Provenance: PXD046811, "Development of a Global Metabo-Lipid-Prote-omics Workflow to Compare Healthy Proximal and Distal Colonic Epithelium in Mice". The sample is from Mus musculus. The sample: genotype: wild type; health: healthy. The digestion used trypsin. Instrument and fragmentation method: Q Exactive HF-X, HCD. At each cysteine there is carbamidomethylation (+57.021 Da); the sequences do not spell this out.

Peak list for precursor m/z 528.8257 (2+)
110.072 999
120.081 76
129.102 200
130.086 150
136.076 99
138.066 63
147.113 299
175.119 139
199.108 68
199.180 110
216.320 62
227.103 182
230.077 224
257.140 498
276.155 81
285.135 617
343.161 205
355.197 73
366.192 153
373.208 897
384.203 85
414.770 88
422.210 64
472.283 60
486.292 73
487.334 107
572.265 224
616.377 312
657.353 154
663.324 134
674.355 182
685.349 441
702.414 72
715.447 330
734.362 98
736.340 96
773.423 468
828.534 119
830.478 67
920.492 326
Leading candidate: LLDLDALRK
Posterior probability: 80%
Other contenders: LLQSQLQVK, 5%
The evidence is split between these peptides.
Assignments (first sequence):
- 147.11: y1
- 487.33: y4
- 715.45: y6
- 830.48: y7
- 472.28: y8(2+)
- 129.10: y1-18
- 130.09: y1-17
- 199.18: a2